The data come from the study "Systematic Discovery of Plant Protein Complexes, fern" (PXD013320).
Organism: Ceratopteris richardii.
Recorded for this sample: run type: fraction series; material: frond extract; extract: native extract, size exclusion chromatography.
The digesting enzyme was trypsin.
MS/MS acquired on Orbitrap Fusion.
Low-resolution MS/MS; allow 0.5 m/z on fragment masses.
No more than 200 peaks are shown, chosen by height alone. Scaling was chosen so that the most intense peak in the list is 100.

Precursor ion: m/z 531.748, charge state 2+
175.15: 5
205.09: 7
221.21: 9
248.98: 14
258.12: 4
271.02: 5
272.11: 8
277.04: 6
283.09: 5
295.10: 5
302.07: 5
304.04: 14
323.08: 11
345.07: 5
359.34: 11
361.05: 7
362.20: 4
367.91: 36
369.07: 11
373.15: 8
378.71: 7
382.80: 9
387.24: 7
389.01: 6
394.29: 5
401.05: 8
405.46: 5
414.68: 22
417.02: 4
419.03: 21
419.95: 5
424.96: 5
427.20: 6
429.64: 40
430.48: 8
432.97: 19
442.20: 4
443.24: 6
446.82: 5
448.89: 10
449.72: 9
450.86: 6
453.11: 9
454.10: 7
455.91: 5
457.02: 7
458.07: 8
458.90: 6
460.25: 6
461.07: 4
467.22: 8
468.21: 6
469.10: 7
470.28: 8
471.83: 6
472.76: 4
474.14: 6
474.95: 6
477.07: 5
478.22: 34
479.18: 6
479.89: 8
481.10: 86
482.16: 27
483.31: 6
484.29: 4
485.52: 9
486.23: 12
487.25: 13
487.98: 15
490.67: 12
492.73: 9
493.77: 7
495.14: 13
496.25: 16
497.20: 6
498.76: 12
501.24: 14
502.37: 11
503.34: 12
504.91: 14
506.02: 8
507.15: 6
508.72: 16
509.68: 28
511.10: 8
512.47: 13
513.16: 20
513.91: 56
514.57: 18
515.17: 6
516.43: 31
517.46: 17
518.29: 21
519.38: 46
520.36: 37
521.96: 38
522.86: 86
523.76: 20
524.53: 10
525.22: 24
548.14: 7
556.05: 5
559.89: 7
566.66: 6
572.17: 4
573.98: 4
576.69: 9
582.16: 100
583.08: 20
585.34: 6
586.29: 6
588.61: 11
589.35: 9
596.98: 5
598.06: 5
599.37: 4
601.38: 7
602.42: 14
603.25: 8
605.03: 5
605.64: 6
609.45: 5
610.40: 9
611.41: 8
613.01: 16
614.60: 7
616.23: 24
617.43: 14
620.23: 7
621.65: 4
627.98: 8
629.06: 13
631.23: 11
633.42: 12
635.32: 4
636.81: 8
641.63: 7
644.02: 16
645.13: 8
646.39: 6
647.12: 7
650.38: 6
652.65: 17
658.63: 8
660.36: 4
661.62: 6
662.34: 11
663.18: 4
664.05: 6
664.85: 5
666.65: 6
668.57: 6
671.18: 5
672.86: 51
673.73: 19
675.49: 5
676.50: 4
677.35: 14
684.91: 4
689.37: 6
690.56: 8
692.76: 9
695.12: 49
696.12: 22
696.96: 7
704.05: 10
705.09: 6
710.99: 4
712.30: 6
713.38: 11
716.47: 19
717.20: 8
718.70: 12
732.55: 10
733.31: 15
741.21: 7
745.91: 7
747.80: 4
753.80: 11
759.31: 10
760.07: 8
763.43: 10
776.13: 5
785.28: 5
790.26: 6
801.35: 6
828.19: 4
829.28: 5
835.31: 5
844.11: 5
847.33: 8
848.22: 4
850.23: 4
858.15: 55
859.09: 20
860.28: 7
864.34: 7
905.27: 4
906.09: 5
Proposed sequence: GFYIYDER (almost certain, 99%)
Molecular formula: C50H67N11O15 | Explained intensity: 26% | Backbone bonds with an ion: 5 of 7 | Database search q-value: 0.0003 | Residues the ladder does not order: G1-F2, E7-R8
Peaks accounted for:
y2: 304.04
b3: 367.91
b3 iso1: 369.07
y3: 419.03
y3 iso1: 419.95
y6++: 429.64
b4: 481.10
b4 iso1: 482.16
p-H2O++: 522.86
y4: 582.16
y4 iso1: 583.08
b5: 644.02
b5 iso1: 645.13
y5: 695.12
y5 iso1: 696.12
b6: 759.31
y6: 858.15
y6 iso1: 859.09